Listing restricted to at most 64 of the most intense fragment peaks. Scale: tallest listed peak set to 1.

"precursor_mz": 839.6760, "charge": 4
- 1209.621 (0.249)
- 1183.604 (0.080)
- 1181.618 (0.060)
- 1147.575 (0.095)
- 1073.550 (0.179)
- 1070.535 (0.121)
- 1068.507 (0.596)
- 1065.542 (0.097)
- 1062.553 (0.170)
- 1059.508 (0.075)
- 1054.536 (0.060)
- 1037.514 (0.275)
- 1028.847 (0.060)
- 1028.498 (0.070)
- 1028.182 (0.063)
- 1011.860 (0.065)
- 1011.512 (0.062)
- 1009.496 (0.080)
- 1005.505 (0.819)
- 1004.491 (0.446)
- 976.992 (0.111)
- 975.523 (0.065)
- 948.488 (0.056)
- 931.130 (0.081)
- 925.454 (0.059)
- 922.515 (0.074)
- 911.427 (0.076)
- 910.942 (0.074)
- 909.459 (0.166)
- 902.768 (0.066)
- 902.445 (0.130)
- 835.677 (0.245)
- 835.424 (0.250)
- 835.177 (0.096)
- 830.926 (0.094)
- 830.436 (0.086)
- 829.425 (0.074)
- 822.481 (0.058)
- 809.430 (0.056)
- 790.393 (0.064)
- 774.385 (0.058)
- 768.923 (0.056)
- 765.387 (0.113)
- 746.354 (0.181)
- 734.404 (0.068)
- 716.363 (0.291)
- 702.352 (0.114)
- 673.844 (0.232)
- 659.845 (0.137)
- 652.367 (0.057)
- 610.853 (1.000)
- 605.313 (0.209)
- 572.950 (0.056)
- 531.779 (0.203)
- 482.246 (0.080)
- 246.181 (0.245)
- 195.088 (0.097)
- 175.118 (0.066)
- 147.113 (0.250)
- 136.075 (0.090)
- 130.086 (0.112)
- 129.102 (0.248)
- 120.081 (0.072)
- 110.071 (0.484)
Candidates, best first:
1) HGEAARMPLVFHGGSGSELSDIREAVSYGVVK, secure, 99%
Share of listed intensity explained: 79%
From protein: Fructose-bisphosphate aldolase (Amuc_0721, B2UQ23)
Residues: 238-269
Observed mass: 3354.675 Da
Order taken from the database: E3-L9, G16-D21, I22-E24, A25-V26, Y28-G29
Peak annotations:
y1	147.113
y2	246.181
y6	652.367
y8	822.481
y11++	610.853
y18++	948.488
y19++	976.992
y20++	1005.505
y21+++	716.363
y22++	1147.575
y22+++	765.387
y30+++	1054.536
y31+++	1073.550
b2	195.088
b9++	482.246
b10	1062.553
b10++	531.779
b11	1209.621
b11++	605.313
b12++	673.844
b13++	702.352
b15++	774.385
b21++	1068.507
b27+++	931.130
b29+++	1004.491
b30+++	1037.514
b31+++	1070.535
y1-H2O	129.102
y1-NH3	130.086
y7-NH3	734.404
b21-H2O++	1059.508
a11	1181.618
precursor-H2O++++	835.177
precursor-NH3++++	835.424
immonium H	110.071
immonium F	120.081
immonium Y	136.075
precursor-NH3++++ isotope	835.677

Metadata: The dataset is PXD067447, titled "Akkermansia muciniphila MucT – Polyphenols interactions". Sample organism: Akkermansia muciniphila ATCC BAA-835. The study examines how the gut bacterium Akkermansia muciniphila MucT adapts at the proteome level to dietary proanthocyanidins, with attention to iron acquisition and xenosiderophore uptake. Cultures were grown in basal medium with cranberry PACs, grape skin PACs, urolithin A or a vehicle control, in triplicate, and harvested after 12 and 21 hours. Sample conditions: strain: MucT (ATCC BAA-835); material: cells; medium: basal medium; treatment: vehicle control; time: 21 h. The enzyme used for digestion was trypsin. Mass spectrometer Orbitrap Exploris 480, fragmentation HCD.